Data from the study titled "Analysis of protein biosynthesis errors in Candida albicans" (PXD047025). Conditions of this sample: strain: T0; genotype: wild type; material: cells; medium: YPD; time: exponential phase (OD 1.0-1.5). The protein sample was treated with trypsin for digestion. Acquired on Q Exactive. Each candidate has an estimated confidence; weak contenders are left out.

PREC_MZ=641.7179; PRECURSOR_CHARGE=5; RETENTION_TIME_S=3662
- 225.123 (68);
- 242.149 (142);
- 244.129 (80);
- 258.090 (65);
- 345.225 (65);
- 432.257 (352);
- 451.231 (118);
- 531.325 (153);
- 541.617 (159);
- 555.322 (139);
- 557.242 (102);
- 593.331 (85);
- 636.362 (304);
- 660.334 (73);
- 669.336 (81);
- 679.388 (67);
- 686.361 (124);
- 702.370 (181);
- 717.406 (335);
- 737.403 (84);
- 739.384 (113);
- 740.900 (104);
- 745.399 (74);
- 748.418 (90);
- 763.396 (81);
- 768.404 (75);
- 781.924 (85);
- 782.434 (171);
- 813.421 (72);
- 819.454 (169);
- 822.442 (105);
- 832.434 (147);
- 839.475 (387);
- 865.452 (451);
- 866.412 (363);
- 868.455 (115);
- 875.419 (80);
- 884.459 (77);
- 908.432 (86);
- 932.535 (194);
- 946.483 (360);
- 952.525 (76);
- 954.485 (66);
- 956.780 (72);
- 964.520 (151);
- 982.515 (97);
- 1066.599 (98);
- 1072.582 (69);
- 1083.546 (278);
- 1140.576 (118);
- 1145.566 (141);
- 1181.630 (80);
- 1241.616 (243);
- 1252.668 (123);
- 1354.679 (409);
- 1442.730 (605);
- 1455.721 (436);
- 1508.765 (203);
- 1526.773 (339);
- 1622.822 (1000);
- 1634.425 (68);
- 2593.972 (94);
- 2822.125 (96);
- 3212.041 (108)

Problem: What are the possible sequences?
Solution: DKTVKVWNTIGEC(+57.02)M(+15.99)ATLTGHNDWVSAVR
Est. probability: 0.99

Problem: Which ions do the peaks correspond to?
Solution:
* 244.129 = b2+
* 345.225 = y3+
* 432.257 = y4+
* 531.325 = y5+
* 555.322 = b5-NH3+
* 593.331 = b10++
* 669.336 = y12-NH3++
* 686.361 = b12++
* 717.406 = y6+
* 832.434 = y7+
* 839.475 = b7-H2O+
* 866.412 = b15-H2O++
* 875.419 = b15++
* 908.432 = y16-H2O++
* 946.483 = y8+
* 1072.582 = b9+
* 1083.546 = y9+
* 1241.616 = y11+
* 1354.679 = y12+
* 1455.721 = y13+
* 1508.765 = y14-H2O+
* 1526.773 = y14+